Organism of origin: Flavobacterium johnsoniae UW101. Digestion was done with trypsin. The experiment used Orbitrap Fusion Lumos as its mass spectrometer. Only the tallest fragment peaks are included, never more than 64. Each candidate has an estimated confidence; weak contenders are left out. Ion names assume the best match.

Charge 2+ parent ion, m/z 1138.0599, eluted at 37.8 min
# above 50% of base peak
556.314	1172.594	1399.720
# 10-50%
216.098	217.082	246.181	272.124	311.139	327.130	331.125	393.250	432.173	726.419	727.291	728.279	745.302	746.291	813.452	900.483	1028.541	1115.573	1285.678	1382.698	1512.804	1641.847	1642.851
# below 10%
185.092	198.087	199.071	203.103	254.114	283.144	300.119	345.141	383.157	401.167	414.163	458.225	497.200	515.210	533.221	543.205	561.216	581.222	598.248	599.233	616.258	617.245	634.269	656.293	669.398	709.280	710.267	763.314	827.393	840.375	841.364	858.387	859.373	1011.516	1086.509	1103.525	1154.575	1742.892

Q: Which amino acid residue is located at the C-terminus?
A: Residue: lysine (K).

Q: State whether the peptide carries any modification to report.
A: No reportable modification.

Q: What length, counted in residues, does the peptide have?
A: 21 residues.

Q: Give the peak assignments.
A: 246.181 [y2] | 393.250 [y3] | 556.314 [y4] | 669.398 [y5] | 726.419 [y6] | 813.452 [y7] | 900.483 [y8] | 1028.541 [y9] | 1115.573 [y10] | 1172.594 [y11] | 1285.678 [y12] | 1399.720 [y13] | 1512.804 [y14] | 1641.847 [y15] | 1742.892 [y16] | 203.103 [b2] | 533.221 [b5] | 634.269 [b6] | 763.314 [b7] | 1103.525 [b10] | 1011.516 [y9-NH3] | 1154.575 [y11-H2O] | 1382.698 [y13-NH3] | 185.092 [b2-H2O] | 272.124 [b3-H2O] | 401.167 [b4-H2O] | 515.210 [b5-H2O] | 616.258 [b6-H2O] | 617.245 [b6-NH3] | 745.302 [b7-H2O] | 746.291 [b7-NH3] | 858.387 [b8-H2O] | 859.373 [b8-NH3] | 198.087 [int(NT-H2O)] | 199.071 [int(SE-H2O)] | 216.098 [int(NT)] | 217.082 [int(SE)] | 283.144 [int(YF-CO)] | 311.139 [int(YF)] | 327.130 [int(ENT-H2O)] | 331.125 [int(SEN)] | 345.141 [int(ENT)] | 432.173 [int(TSEN)] | 458.225 [int(NTEI)] | 1642.851 [y15 M+1]

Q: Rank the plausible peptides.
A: TTSENTEINLGSQSSGIYFVK - almost certain, 99%